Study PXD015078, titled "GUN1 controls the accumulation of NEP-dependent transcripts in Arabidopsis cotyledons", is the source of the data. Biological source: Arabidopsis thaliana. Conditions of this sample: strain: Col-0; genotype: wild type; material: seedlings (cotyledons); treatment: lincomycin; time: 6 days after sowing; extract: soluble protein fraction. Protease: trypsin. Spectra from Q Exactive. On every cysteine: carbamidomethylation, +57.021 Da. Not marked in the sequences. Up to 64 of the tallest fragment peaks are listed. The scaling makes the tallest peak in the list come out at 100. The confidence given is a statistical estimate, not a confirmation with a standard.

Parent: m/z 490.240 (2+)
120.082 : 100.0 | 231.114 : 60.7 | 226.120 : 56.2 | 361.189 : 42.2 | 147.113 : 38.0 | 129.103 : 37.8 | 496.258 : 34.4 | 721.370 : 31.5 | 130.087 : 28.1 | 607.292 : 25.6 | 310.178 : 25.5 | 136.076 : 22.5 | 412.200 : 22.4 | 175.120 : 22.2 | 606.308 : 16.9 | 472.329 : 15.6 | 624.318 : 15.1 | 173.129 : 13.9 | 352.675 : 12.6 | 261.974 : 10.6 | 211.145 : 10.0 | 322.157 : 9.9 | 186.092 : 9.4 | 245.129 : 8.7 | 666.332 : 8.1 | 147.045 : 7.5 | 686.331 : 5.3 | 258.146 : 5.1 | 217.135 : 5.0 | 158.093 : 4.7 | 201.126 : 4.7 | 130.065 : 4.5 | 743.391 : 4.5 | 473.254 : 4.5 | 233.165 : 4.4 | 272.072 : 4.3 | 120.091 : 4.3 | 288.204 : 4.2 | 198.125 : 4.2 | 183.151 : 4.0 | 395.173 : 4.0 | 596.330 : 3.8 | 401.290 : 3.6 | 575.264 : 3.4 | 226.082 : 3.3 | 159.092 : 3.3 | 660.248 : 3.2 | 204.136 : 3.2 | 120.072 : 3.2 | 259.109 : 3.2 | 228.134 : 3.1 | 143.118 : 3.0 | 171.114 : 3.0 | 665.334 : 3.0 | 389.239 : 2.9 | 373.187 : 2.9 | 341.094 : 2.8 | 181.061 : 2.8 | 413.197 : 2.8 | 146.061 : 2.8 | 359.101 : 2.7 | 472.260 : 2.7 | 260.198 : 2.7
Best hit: (-17.03)-QFPQWYK
Chance of being right: 0.99
Chemical formula: C50H62N10O11 | Monoisotopic mass: 978.4600 Da | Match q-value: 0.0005 | Observed mass: 978.465 Da | Order taken from the database: Q1-F2
Fragment annotation: 120.082 F immonium | 129.103 y_1-18 | 130.087 y_1-17 | 136.076 Y immonium | 147.113 y_1 | 159.092 W immonium | 198.125 internal-PQ-28 | 217.135 internal-FP-28 | 226.120 internal-PQ | 231.114 a_2 | 245.129 internal-FP | 259.109 b_2 | 310.178 y_2 | 352.675 y_5-17^2 | 361.189 y_5^2 | 373.187 internal-FPQ | 412.200 internal-PQW | 496.258 y_3 | 575.264 internal-PQWY | 606.308 y_4-18 | 607.292 y_4-17 | 624.318 y_4 | 721.370 y_5